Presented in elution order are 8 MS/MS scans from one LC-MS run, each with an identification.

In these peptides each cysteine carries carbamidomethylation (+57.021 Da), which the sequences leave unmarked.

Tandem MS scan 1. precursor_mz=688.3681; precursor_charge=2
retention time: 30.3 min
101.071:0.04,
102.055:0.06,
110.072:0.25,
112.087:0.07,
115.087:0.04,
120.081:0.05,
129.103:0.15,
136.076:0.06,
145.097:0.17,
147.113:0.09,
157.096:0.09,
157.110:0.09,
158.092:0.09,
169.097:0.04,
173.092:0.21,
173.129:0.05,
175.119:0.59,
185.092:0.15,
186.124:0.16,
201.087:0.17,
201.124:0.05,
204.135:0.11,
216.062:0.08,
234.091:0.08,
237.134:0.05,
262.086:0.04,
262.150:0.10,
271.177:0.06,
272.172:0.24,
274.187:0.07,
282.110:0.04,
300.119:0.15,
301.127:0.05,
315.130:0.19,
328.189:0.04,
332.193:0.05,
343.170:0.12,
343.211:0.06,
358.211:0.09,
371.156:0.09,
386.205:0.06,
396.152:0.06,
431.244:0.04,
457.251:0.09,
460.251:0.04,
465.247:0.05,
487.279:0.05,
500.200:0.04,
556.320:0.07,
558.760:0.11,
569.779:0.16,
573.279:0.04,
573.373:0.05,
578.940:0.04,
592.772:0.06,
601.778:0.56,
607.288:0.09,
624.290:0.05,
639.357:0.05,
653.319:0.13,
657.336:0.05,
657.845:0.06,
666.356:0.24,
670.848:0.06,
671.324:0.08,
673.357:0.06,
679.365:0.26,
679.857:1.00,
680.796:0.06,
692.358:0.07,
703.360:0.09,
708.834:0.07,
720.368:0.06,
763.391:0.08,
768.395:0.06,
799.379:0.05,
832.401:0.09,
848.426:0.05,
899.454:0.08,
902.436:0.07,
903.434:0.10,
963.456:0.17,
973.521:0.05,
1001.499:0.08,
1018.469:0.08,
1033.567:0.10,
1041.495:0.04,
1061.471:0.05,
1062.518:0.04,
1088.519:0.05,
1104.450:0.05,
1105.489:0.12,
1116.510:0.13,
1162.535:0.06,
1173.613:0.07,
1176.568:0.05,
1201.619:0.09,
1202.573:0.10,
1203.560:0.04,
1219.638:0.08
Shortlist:
1. RGEGTGVGSTVSLR (confidence 0.99)
Assigned peaks:
m/z 102.055: Imm-E
m/z 112.087: Imm-R-NH3
m/z 157.110: y(1)-H2O
m/z 158.092: y(1)-NH3
m/z 175.119: y(1)
m/z 271.177: y(2)-NH3
m/z 343.170: b(3)
m/z 358.211: y(3)-NH3
m/z 657.336: b(7)
m/z 679.365: precursor-H2O^2
m/z 679.857: precursor-NH3^2
m/z 902.436: b(10)
m/z 1001.499: b(11)
m/z 1033.567: y(11)
m/z 1088.519: b(12)
m/z 1201.619: b(13)
m/z 1219.638: y(13)
Further peaks fit a co-eluting peptide: AENVDQLM[Oxidation]QQGK [z=2] - y(1) 147.113, b(2) 201.087, y(2) 204.135, b(3) 315.130, y(3) 332.193, y(4) 460.251, y(5) 607.288, y(6) 720.368, y(7) 848.426, y(8) 963.456, y(10) 1176.568

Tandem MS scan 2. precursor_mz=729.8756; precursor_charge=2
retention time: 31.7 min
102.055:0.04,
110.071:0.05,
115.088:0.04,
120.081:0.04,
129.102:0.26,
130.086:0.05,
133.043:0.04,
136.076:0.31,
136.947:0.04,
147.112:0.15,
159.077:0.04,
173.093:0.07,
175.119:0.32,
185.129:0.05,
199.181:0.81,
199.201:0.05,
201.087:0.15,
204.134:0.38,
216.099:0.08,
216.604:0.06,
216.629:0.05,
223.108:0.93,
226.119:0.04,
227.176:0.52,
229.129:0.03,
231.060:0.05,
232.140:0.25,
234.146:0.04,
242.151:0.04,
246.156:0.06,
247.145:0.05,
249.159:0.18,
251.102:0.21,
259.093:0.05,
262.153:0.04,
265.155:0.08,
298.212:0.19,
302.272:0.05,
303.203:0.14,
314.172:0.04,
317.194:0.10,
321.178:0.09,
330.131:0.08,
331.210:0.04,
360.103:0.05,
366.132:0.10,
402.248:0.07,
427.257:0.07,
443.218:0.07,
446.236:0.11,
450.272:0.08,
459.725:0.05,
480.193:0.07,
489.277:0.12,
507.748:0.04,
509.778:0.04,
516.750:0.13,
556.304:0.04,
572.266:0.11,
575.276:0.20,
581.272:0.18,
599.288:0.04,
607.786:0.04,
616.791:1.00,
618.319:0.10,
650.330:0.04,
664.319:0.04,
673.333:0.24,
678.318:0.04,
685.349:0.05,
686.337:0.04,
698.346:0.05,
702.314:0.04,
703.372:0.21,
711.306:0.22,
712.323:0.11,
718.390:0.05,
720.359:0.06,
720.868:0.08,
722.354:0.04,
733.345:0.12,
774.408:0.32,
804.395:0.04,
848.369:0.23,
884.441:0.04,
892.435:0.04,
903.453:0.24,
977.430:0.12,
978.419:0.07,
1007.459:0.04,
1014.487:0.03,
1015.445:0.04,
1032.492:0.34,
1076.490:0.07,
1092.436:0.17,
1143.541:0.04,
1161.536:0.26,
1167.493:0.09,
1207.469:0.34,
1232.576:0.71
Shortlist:
1. LIAEEEAKEEAAR (confidence 0.99)
Assigned peaks:
m/z 102.055: Imm-E
m/z 173.093: int. AE-CO
m/z 175.119: y(1)
m/z 185.129: int. IA
m/z 199.181: a(2)
m/z 201.087: int. AE
m/z 227.176: b(2)
m/z 229.129: y(2)-NH3
m/z 246.156: y(2)
m/z 259.093: int. EE
m/z 298.212: b(3)
m/z 314.172: int. IAE
m/z 317.194: y(3)
m/z 330.131: int. AEE
m/z 427.257: b(4)
m/z 446.236: y(4)
m/z 507.748: y(9)-H2O^2
m/z 516.750: y(9)^2
m/z 572.266: y(10)-H2O^2
m/z 575.276: y(5)
m/z 581.272: y(10)^2
m/z 607.786: y(11)-H2O^2
m/z 616.791: y(11)^2
m/z 673.333: y(12)^2
m/z 703.372: y(6)
m/z 720.868: precursor-H2O^2
m/z 774.408: y(7)
m/z 903.453: y(8)
m/z 1014.487: y(9)-H2O
m/z 1032.492: y(9)
m/z 1161.536: y(10)
m/z 1232.576: y(11)
Further peaks fit a co-eluting peptide: SYDDEDDESAVGR [z=2] - y(2) 232.140, b(2) 251.102, y(3) 331.210, b(3) 366.132, y(4) 402.248, y(5) 489.277, y(6) 618.319, y(7) 733.345, y(8) 848.369, y(10) 1092.436, y(11) 1207.469

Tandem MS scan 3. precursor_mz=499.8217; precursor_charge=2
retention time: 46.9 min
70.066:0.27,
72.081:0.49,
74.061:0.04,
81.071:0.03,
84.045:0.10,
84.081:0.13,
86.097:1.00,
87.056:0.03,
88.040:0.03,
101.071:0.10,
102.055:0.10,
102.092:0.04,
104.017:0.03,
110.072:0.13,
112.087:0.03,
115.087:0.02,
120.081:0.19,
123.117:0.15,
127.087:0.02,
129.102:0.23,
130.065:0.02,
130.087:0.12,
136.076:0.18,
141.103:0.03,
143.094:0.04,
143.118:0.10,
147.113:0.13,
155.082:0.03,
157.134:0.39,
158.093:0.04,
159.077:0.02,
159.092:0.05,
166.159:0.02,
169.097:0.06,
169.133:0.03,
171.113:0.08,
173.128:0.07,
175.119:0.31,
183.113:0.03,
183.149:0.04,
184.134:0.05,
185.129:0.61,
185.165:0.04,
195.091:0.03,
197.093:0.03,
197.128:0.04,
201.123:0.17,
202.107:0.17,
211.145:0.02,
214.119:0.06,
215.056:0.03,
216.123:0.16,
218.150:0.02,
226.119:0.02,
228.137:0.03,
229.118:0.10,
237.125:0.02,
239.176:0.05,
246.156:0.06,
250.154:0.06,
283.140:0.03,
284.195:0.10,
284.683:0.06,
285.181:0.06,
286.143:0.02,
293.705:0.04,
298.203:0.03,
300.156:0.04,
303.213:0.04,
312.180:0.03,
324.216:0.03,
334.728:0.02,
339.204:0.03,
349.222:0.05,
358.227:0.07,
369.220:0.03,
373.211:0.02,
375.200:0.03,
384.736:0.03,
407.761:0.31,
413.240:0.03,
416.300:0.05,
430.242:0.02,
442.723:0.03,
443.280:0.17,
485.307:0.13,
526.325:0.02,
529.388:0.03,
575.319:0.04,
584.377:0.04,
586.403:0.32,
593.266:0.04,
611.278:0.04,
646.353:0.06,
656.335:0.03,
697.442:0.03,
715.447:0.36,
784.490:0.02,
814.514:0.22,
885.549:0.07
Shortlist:
1. LAVEGLLKR (confidence 0.99)
Assigned peaks:
m/z 72.081: Imm-V
m/z 84.045: Imm-E-H2O
m/z 84.081: Imm-K-NH3
m/z 86.097: Imm-L/I
m/z 102.055: Imm-E
m/z 112.087: Imm-R-NH3
m/z 143.118: int. AV-CO
m/z 157.134: a(2)
m/z 158.093: y(1)-NH3
m/z 171.113: int. AV
m/z 175.119: y(1)
m/z 185.129: b(2)
m/z 201.123: int. VE-CO
m/z 229.118: int. VE
m/z 284.195: b(3)
m/z 293.705: y(5)^2
m/z 300.156: int. AVE
m/z 303.213: y(2)
m/z 349.222: y(6)-H2O^2
m/z 358.227: y(6)^2
m/z 407.761: y(7)^2
m/z 413.240: b(4)
m/z 416.300: y(3)
m/z 443.280: y(8)^2
m/z 586.403: y(5)
m/z 697.442: y(6)-H2O
m/z 715.447: y(6)
m/z 814.514: y(7)
m/z 885.549: y(8)

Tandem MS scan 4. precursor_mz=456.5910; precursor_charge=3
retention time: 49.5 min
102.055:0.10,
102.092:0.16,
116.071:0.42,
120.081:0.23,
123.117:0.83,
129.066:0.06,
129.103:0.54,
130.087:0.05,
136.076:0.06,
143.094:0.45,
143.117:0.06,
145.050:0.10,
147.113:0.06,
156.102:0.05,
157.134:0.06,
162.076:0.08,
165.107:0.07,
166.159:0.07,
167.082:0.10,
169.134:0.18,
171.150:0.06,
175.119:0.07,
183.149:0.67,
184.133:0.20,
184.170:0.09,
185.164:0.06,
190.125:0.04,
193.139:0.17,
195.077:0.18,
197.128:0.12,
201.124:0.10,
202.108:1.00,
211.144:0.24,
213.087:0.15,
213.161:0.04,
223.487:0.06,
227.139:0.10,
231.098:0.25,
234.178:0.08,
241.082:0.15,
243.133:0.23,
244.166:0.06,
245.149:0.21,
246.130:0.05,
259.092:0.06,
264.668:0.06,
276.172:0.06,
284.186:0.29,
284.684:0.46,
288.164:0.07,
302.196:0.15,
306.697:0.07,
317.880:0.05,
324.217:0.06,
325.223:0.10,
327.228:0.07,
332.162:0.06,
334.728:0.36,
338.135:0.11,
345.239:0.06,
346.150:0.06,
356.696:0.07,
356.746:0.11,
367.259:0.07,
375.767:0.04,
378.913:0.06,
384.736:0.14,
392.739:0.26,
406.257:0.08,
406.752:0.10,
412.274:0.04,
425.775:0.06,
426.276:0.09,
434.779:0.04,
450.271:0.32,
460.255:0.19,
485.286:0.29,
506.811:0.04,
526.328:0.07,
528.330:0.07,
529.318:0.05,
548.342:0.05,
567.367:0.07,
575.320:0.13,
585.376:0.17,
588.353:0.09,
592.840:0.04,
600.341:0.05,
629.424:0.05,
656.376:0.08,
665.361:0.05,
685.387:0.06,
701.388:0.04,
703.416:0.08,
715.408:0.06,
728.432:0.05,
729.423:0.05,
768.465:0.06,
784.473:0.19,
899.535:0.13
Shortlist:
1. EEPLPVKPSFKP (confidence 0.99)
Assigned peaks:
m/z 102.055: a(1)
m/z 116.071: y(1)
m/z 120.081: Imm-F
m/z 227.139: y(2)-NH3
m/z 231.098: a(2)
m/z 241.082: b(2)-H2O
m/z 244.166: y(2)
m/z 259.092: b(2)
m/z 288.164: y(5)^2
m/z 325.223: int. PVK
m/z 332.162: int. PSF
m/z 338.135: b(3)-H2O
m/z 392.739: y(7)-H2O^2
m/z 450.271: y(8)^2
m/z 460.255: y(4)-H2O
m/z 506.811: y(9)^2
m/z 575.320: y(5)
m/z 656.376: int. PVKPSF
m/z 703.416: y(6)
m/z 784.473: y(7)-H2O
m/z 899.535: y(8)

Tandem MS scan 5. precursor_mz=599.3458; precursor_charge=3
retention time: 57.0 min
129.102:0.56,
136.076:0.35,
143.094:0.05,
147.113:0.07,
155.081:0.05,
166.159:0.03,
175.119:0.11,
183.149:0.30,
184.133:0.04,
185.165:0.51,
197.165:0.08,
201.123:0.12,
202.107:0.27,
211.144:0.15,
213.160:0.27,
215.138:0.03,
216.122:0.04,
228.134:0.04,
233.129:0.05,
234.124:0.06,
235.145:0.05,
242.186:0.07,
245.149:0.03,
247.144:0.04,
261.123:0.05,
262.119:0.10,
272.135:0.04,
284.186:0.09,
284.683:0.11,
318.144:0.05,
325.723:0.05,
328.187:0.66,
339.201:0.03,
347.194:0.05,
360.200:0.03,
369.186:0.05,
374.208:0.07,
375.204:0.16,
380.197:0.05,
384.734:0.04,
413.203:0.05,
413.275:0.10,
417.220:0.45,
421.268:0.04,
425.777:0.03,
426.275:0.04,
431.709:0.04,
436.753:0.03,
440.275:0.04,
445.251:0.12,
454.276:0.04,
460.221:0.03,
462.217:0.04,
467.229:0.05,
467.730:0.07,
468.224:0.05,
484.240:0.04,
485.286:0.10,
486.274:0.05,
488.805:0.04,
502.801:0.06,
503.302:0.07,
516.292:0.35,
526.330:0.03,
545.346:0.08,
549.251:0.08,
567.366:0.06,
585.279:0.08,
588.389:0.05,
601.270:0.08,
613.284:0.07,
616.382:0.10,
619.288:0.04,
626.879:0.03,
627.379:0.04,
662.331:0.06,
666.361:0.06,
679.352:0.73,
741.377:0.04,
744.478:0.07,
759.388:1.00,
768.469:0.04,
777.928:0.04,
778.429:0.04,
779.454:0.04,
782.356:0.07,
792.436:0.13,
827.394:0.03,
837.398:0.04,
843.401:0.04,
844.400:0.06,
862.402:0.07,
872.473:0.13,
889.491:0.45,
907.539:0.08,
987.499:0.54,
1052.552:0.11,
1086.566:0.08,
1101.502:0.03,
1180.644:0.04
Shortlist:
1. KINFLKYPIYVGANR (confidence 0.99)
Assigned peaks:
m/z 136.076: Imm-Y
m/z 175.119: y(1)
m/z 228.134: int. VGA
m/z 242.186: b(2)
m/z 272.135: y(2)-NH3
m/z 339.201: b(3)-NH3
m/z 360.200: y(3)
m/z 374.208: int. YPI
m/z 375.204: int. INF
m/z 417.220: y(4)
m/z 445.251: y(8)^2
m/z 454.276: b(7)^2
m/z 485.286: b(4)-H2O
m/z 486.274: b(4)-NH3
m/z 502.801: b(8)^2
m/z 503.302: b(4)
m/z 516.292: y(5)
m/z 588.389: a(5)
m/z 616.382: b(5)
m/z 662.331: y(6)-NH3
m/z 679.352: y(6)
m/z 744.478: b(6)
m/z 777.928: y(13)^2
m/z 778.429: y(13)^2 iso1
m/z 792.436: y(7)
m/z 872.473: y(8)-NH3
m/z 889.491: y(8)
m/z 907.539: b(7)
m/z 1052.552: y(9)
m/z 1180.644: y(10)

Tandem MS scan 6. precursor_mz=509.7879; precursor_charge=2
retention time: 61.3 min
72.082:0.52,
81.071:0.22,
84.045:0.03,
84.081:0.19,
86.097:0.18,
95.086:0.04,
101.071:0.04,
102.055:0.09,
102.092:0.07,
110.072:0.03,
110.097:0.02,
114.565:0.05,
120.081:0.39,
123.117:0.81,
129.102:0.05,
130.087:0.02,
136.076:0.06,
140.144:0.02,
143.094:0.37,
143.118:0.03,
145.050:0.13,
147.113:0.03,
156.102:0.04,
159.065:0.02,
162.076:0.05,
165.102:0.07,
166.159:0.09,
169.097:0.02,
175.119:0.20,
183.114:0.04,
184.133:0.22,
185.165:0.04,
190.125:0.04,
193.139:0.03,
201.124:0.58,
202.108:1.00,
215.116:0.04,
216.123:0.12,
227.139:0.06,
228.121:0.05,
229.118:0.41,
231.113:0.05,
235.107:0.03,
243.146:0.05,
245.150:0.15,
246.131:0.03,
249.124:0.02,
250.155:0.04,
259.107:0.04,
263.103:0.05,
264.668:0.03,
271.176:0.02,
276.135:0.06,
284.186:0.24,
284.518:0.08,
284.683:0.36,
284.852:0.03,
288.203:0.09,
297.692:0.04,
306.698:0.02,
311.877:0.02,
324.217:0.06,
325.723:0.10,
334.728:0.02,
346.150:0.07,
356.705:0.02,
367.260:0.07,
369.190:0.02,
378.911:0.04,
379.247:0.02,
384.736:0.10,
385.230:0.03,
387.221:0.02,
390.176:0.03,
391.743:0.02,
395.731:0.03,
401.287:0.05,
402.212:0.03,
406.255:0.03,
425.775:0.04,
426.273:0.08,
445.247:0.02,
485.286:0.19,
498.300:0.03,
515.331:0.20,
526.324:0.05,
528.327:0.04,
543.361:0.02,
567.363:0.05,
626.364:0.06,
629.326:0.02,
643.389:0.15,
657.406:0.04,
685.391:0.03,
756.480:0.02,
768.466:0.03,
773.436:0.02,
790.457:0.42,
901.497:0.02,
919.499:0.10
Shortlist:
1. VEFQNLLR (confidence 0.99)
Assigned peaks:
m/z 72.082: Imm-V
m/z 84.045: Imm-E-H2O
m/z 86.097: Imm-L/I
m/z 101.071: Imm-Q
m/z 102.055: Imm-E
m/z 120.081: Imm-F
m/z 175.119: y(1)
m/z 201.124: a(2)
m/z 229.118: b(2)
m/z 271.176: y(2)-NH3
m/z 288.203: y(2)
m/z 387.221: y(6)-NH3^2
m/z 390.176: int. FQN
m/z 395.731: y(6)^2
m/z 401.287: y(3)
m/z 498.300: y(4)-NH3
m/z 515.331: y(4)
m/z 626.364: y(5)-NH3
m/z 643.389: y(5)
m/z 773.436: y(6)-NH3
m/z 790.457: y(6)
m/z 901.497: y(7)-H2O
m/z 919.499: y(7)

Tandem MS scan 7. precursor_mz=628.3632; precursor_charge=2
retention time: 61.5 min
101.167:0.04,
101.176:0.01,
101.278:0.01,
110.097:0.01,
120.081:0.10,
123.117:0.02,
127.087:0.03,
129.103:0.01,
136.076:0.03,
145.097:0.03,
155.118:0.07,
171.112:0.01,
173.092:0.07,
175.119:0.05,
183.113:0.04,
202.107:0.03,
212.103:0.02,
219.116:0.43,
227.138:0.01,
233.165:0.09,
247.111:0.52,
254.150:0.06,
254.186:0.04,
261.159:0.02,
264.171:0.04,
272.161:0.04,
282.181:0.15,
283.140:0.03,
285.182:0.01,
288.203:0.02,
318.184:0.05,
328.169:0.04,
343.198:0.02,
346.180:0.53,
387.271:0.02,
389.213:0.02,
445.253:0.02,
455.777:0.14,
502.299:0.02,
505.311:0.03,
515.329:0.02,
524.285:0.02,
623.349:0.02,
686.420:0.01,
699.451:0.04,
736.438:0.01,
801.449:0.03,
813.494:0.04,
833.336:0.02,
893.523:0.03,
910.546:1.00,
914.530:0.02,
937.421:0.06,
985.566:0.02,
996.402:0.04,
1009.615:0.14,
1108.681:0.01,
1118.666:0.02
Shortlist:
1. M[Oxidation]VVPNALQVIR (confidence 0.99)
Assigned peaks:
m/z 175.119: y(1)
m/z 183.113: b(2)-CH4SO
m/z 212.103: int. PN
m/z 219.116: a(2)
m/z 247.111: b(2)
m/z 282.181: b(3)-CH4SO
m/z 283.140: int. PNA
m/z 288.203: y(2)
m/z 318.184: a(3)
m/z 328.169: b(3)-H2O
m/z 346.180: b(3)
m/z 387.271: y(3)
m/z 455.777: y(8)^2
m/z 505.311: y(9)^2
m/z 515.329: y(4)
m/z 524.285: int. PNALQ
m/z 623.349: int. PNALQV
m/z 699.451: y(6)
m/z 813.494: y(7)
m/z 893.523: y(8)-NH3
m/z 910.546: y(8)
m/z 1009.615: y(9)
m/z 1108.681: y(10)

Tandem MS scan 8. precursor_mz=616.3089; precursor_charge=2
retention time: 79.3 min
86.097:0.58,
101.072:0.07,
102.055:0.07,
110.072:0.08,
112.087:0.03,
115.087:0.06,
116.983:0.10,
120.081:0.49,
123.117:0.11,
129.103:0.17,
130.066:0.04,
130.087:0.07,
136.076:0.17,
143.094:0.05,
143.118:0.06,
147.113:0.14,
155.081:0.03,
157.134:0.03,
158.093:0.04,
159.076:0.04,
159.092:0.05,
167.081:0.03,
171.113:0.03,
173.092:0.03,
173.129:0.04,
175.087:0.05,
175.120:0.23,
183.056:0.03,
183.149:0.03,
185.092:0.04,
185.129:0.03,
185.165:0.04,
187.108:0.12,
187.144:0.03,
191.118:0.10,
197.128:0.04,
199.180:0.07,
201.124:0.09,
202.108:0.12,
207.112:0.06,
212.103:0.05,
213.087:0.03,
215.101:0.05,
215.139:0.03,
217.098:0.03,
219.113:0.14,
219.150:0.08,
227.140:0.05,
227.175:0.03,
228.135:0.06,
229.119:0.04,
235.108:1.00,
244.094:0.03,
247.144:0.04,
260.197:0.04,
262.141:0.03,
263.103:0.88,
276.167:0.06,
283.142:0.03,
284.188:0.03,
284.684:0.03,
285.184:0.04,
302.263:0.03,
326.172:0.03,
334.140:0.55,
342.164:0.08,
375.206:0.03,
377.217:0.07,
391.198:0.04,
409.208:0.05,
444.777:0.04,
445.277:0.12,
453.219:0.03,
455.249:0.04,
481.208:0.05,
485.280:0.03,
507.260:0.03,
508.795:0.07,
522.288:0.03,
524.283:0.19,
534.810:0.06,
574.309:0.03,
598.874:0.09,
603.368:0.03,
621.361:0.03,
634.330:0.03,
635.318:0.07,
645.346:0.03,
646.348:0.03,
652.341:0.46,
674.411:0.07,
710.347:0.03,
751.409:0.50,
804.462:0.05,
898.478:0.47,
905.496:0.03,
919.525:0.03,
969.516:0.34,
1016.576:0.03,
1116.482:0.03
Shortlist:
1. DFAFVQFTTR (confidence 0.99)
Assigned peaks:
m/z 101.072: Imm-Q
m/z 112.087: Imm-R-NH3
m/z 120.081: Imm-F
m/z 158.093: y(1)-NH3
m/z 175.120: y(1)
m/z 191.118: int. FA-CO
m/z 219.113: int. FA
m/z 219.150: int. FV-CO
m/z 228.135: int. VQ
m/z 235.108: a(2)
m/z 247.144: int. FV
m/z 263.103: b(2)
m/z 276.167: y(2)
m/z 334.140: b(3)
m/z 375.206: int. FVQ
m/z 377.217: y(3)
m/z 481.208: b(4)
m/z 507.260: y(4)-NH3
m/z 524.283: y(4)
m/z 634.330: y(5)-H2O
m/z 635.318: y(5)-NH3
m/z 652.341: y(5)
m/z 751.409: y(6)
m/z 898.478: y(7)
m/z 969.516: y(8)

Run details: Sample: Ectocarpus siliculosus. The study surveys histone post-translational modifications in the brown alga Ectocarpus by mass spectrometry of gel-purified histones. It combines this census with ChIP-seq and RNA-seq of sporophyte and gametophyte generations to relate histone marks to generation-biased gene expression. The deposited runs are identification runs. Experimental condition: strain: Ec32; material: histones from isolated nuclei; extract: acid-extracted histones, SDS-PAGE gel band, protease digest. Protease: trypsin. The instrument in this experiment was Q Exactive HF-X; ions were fragmented by HCD.